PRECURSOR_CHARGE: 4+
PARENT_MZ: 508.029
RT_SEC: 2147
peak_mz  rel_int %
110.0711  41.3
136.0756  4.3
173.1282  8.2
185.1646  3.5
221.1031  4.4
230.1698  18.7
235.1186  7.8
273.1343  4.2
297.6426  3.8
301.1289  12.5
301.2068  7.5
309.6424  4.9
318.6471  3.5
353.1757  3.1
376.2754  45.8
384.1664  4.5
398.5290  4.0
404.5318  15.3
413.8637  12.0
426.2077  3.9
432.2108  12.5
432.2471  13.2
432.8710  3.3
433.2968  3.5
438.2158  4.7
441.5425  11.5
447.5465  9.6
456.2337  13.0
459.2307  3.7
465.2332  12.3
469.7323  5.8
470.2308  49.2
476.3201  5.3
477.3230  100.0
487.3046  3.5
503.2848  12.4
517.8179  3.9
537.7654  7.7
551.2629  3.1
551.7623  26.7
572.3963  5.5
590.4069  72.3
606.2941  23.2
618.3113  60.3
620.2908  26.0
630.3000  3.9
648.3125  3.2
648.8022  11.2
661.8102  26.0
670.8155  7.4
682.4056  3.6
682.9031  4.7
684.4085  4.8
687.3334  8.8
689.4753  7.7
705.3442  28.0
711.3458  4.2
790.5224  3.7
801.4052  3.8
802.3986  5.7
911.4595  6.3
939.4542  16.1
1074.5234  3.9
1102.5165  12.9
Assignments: 110.0711 = immonium H, 136.0756 = immonium Y, 230.1698 = cleaved tag, 235.1186 = PH internal, 273.1343 = HY-CO internal, 301.1289 = HY internal, 301.2068 = b1, 376.2754 = y1, 413.8637 = b9+++, 432.2471 = b2, 447.5465 = b10+++, 470.2308 = b7++, 477.3230 = y2, 503.2848 = b3, 551.7623 = b8++, 572.3963 = y3-H2O, 590.4069 = y3, 618.3113 = b4, 620.2908 = b9++, 661.8102 = b10-H2O++, 670.8155 = b10++, 687.3334 = b5-H2O, 689.4753 = y4, 705.3442 = b5, 711.3458 = b11-H2O++, 790.5224 = y5, 802.3986 = b6, 911.4595 = a7, 939.4542 = b7, 1074.5234 = a8, 1102.5165 = b8
Sequence: (tmt)-AMADSPHYHTVLTK(tmt) (99%)
Matched intensity: 76% | Cleavages seen: 13 of 13 | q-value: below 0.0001 | Source protein: Cystathionine beta-synthase (Cbs, Q91WT9) | Location: 56-69 | Species: Mus musculus

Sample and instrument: Sample organism: Mus musculus. Sample conditions: strain: C57BL/6N; sex: male and female mixed in TMT set. Proteolytic enzyme: trypsin. These are HCD spectra acquired on Orbitrap Exploris 240.